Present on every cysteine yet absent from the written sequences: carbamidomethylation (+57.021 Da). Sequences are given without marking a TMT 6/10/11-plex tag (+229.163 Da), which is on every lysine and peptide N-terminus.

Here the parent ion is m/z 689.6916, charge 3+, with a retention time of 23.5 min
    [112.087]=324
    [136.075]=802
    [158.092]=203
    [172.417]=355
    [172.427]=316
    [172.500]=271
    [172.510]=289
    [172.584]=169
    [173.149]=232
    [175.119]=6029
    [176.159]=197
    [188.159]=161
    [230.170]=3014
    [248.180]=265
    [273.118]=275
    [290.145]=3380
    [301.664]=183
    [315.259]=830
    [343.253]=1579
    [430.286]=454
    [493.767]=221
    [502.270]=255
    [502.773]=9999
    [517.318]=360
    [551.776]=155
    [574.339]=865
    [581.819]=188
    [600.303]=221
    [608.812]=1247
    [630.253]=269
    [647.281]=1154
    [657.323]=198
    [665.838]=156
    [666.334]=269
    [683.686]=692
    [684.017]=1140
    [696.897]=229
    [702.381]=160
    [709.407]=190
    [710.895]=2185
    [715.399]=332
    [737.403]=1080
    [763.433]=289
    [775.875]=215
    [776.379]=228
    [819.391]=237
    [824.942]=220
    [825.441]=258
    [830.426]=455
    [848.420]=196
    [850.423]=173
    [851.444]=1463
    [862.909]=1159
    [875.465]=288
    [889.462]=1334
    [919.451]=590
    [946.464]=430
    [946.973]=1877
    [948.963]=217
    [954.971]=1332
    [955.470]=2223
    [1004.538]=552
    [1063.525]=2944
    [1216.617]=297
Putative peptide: ISSGYNPDKPMEDR - 99%
Elemental formula: C83[13C]8H145N21[15N]2O29S | Monoisotopic mass: 2066.0508 Da | Bonds covered: 11 of 13 | Source protein: Dissimilatory-type sulfite reductase subunit beta (dsrB, A0A6P1ZKV4) | Residues: 4-17 | Species: Oceanidesulfovibrio marinus | Cleavage: one end was not made by the enzyme | Order not shown by the fragments: P7-D8, P10-M11
Matched peaks: y6^2 = 502.773 | y1 = 175.119 | y2 = 290.145 | tag ion = 230.170 | b8 = 1063.525 | b9^2 = 710.895 | b13^2 = 946.973 | b1 = 343.253 | b6 = 851.444 | b12^2 = 889.462 | y8^2 = 608.812 | y13^2 = 862.909 | y5 = 647.281 | p-17^3 = 684.017 | b5 = 737.403 | b4 = 574.339 | a1 = 315.259 | Imm-Y = 136.075 | p-18^3 = 683.686 | y6 = 1004.538 | b2 = 430.286 | b3 = 517.318 | KPME internal = 715.399 | Imm-R-17 = 112.087 | y8 = 1216.617 | y2-17 = 273.118 | y5-17 = 630.253 | b11^2 isotope = 825.441 | y12^2 = 819.391 | y11^2 isotope = 776.379 | y6-18^2 = 493.767 | y8-17^2 = 600.303 | b11^2 = 824.942 | y11^2 = 775.875 | y1-17 = 158.092 | y9-17^2 = 657.323 | a5 = 709.407 | b9-17^2 = 702.381 | y9^2 = 665.838 | y7-17^2 = 551.776

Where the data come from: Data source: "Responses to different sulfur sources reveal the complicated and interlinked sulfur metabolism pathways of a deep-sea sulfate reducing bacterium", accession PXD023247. Taxonomy: Oceanidesulfovibrio marinus. Experimental condition: run type: fraction series; strain: CS1; material: cells. Proteolytic enzyme: trypsin. The instrument in this experiment was Q Exactive Plus; ions were fragmented by HCD.